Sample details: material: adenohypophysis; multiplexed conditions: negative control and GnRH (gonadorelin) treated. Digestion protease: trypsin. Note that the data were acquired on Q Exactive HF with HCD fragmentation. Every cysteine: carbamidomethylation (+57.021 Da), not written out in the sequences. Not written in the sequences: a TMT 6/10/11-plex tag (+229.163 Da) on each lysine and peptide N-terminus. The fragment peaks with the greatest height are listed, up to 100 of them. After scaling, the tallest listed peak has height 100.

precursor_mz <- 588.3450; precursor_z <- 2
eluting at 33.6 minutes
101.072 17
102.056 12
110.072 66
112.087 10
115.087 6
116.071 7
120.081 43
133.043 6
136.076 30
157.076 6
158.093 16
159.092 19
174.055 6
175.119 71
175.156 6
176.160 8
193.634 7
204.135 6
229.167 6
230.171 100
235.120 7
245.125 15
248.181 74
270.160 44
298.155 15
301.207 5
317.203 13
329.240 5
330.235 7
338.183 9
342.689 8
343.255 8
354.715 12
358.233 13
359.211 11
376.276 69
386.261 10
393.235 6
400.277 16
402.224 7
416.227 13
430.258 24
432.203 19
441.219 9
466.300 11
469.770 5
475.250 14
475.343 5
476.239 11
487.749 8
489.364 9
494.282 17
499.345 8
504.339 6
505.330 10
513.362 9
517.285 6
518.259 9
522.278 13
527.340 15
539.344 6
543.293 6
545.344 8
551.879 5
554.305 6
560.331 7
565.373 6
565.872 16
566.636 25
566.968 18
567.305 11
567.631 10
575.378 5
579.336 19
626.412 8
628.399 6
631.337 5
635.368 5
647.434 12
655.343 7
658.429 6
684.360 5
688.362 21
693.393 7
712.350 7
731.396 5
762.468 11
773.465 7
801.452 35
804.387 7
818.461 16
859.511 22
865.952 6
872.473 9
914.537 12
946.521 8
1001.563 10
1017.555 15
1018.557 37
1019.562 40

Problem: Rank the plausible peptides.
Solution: QCLGLLSR
Confidence in the match: confident, 99%

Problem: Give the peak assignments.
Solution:
101.072  immonium Q
112.087  immonium R-NH3
133.043  immonium C(cam)
158.093  y1-NH3
175.119  y1
230.171  tag ion
245.125  y2-NH3
330.235  a1
358.233  b1
518.259  b2
527.340  y5-H2O
545.344  y5
579.336  precursor-H2O 2+
631.337  b3
658.429  y6
688.362  b4
801.452  b5
818.461  y7
914.537  b6
1001.563  b7

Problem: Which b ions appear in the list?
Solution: b1, b2, b3, b4, b5, b6 and b7.